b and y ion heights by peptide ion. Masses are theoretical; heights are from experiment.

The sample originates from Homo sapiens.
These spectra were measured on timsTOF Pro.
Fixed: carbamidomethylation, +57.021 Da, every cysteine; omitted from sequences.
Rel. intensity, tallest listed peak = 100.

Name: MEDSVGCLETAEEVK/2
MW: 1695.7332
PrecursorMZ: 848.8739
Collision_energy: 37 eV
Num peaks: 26
246.181 37 y2
261.090 49 b2
375.224 54 y3
376.117 45 b3
463.149 100 b4
504.266 33 y4
562.218 23 b5
575.304 18 y5
619.239 34 b6
676.351 54 y6
779.270 9 b7
805.394 66 y7
892.354 26 b8
918.478 15 y8
1021.396 12 b9
1078.509 24 y9
1122.444 25 b10
1135.530 75 y10
1193.481 6 b11
1234.598 11 y11
1321.630 15 y12
1322.524 7 b12
1436.657 13 y13
1451.567 18 b13
1550.635 12 b14
1565.700 17 y14

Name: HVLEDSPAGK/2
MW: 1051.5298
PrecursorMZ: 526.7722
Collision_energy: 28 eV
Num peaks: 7
237.135 63 b2
350.219 80 b3
594.288 33 b5
703.326 83 y7
778.373 47 b7
816.410 52 y8
906.432 100 b9

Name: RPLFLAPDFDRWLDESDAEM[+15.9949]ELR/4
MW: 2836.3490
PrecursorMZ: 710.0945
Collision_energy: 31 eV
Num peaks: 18
417.246 37 y3
455.761 37 b8++
514.314 62 b4
564.281 4 y4
627.398 42 b5
693.324 25 y5
698.435 34 b6
757.899 58 b12++
814.441 100 b13++
879.388 55 y7
936.476 48 b15++
964.428 36 y15++
979.992 38 b16++
1021.942 50 y16++
1037.505 75 b17++
1070.468 32 y17++
1073.024 23 b18++
1292.605 37 y21++

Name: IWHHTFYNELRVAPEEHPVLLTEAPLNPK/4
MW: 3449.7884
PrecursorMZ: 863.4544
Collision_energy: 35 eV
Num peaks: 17
244.166 71 y2
358.208 61 y3
437.230 56 b3
568.345 75 y5
574.288 52 b4
639.382 89 y6
646.385 91 y12++
768.425 39 y7
822.405 32 b6
869.473 48 y8
892.483 55 y16++
947.473 80 b15++
982.557 26 y9
1011.995 100 b16++
1095.641 45 y10
1228.553 42 b9
1291.762 34 y12

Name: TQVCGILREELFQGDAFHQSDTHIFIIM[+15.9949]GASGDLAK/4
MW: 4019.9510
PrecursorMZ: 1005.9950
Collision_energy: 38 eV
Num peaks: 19
230.114 48 b2
329.182 33 b3
433.208 74 y9++
489.750 28 y10++
503.282 19 y5
546.292 67 y11++
590.314 33 y6
650.340 58 b11++
661.352 24 y7
718.373 41 y8
795.421 47 y15++
865.408 15 y9
978.492 43 y10
1051.510 24 b18++
1091.577 30 y11
1102.544 100 y20++
1216.569 15 b21++
1224.087 33 y23++
1238.645 4 y12

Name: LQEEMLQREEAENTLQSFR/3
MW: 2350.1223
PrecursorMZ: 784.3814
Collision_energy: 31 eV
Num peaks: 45
242.150 38 b2
322.187 8 y2
325.685 6 y5++
371.193 23 b3
376.208 6 y6++
409.219 19 y3
433.230 12 y7++
497.751 8 y8++
500.235 21 b4
514.763 13 b8++
533.270 5 y9++
537.278 27 y4
579.285 11 b9++
597.791 1 y10++
631.276 12 b5
643.806 17 b10++
650.362 34 y5
662.312 7 y11++
679.324 16 b11++
740.363 11 y12++
743.846 20 b12++
744.360 10 b6
751.410 13 y6
800.867 7 b13++
804.392 14 y13++
851.391 19 b14++
860.934 25 y14++
865.453 24 y7
872.418 13 b7
907.933 4 b15++
926.455 27 y15++
971.962 17 b16++
990.976 22 y16++
994.495 10 y8
1015.478 4 b17++
1028.519 2 b8
1055.497 100 y17++
1065.532 14 y9
1089.013 5 b18++
1119.526 10 y18++
1157.562 5 b9
1194.575 6 y10
1286.604 1 b10
1323.618 1 y11
1357.642 3 b11

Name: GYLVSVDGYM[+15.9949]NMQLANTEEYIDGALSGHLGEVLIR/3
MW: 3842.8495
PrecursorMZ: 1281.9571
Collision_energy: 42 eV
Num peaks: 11
401.287 100 y3
520.277 74 b5
619.345 81 b6
686.420 40 y6
734.372 18 b7
799.504 41 y7
954.457 31 b9
993.584 51 y9
1129.077 83 y21++
1215.535 40 b11
1264.737 23 y12